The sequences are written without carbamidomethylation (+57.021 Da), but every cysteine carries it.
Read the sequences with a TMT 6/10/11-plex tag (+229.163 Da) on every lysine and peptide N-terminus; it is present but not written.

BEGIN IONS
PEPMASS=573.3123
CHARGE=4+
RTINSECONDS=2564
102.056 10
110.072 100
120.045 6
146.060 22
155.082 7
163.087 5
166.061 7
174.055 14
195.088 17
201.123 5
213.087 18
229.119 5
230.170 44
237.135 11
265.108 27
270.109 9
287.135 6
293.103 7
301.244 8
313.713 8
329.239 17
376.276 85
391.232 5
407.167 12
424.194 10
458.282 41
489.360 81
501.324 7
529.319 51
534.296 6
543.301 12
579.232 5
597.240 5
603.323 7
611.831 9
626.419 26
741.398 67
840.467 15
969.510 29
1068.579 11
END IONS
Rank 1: VEAPDVEVHGPDW[Trp->Kynurenin]HLK [85%]
Mods: oxidation to kynurenine on W13
Chemical formula: C98[13C]8H162N24[15N]2O30
Monoisotopic mass: 2289.2159 Da
Precursor error: +1.8 ppm
Bonds covered: 11 of 15
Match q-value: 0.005
Protein: AHNAK nucleoprotein (Ahnak, E9Q616)
Organism: Mus musculus
Precursor neutral mass: 2289.220 Da
Order not shown by the fragments: P4-D5, G10-W13
Marked peaks:
102.06 → imm E
110.07 → imm H
155.08 → int(GP)
195.09 → int(HG)
201.12 → int(VE-CO)
213.09 → int(PD)
229.12 → int(VE)
230.17 → cleaved tag
237.14 → int(VH)
270.11 → int(GPD)
301.24 → a1
313.71 → y3++
329.24 → b1
376.28 → y1
407.17 → int(HGPD)
458.28 → b2
489.36 → y2
501.32 → a3
529.32 → b3
534.30 → y7-H2O++
543.30 → y7++
603.32 → b9++
611.83 → y8++
626.42 → y3
741.40 → b5
840.47 → b6
969.51 → b7
1068.58 → b8

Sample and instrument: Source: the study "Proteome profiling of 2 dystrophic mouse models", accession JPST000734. Organism of origin: Mus musculus. The digest was prepared with trypsin. Spectra from Q Exactive, fragmentation method HCD.